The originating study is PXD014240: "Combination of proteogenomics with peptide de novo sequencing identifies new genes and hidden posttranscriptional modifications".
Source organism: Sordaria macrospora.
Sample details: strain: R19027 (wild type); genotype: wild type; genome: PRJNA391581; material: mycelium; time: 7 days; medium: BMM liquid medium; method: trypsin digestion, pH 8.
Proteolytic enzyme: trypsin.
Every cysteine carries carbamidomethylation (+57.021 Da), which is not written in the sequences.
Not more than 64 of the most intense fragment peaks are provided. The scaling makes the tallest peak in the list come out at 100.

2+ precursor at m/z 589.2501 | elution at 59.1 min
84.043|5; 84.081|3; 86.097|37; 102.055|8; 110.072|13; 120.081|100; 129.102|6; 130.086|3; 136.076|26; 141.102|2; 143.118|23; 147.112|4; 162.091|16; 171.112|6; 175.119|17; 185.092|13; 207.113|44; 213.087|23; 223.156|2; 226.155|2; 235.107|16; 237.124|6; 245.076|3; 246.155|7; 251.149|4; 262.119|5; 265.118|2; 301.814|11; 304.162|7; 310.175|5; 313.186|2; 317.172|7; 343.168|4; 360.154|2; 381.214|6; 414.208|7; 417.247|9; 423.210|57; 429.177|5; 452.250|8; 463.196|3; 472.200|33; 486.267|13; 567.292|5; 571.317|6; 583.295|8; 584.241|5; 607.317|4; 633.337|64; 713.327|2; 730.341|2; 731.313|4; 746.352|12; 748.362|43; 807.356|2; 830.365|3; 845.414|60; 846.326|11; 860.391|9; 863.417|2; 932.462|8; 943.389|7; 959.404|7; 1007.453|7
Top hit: FSPDFS(+79.97)IER
Confidence: 99%
Molecular formula: C50H73N12O19P; Intensity explained: 68%; Backbone bonds with an ion: 6 of 8; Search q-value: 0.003; Measured neutral mass: 1176.486 Da; Order not fixed by the main ion series: F1-S2, P3-D4
Identified fragments:
mz,ion
175.119,y1 +R
304.162,y2 +E
417.247,y3 +I
584.241,y4 +S(+79.97)
731.313,y5 +F
943.389,y7 +PD
472.200,y7^2
235.107,b2 +FS
486.267,y4-H3PO4
633.337,y5-H3PO4
317.172,y5-H3PO4^2
748.362,y6-H3PO4
845.414,y7-H3PO4
423.210,y7-H3PO4^2
463.196,y7-H2O^2
429.177,b4-H2O
207.113,a2
185.092,int SP
213.087,int PD
360.154,int PDF
84.043,imm. E-H2O
86.097,imm. L/I
102.055,imm. E
120.081,imm. F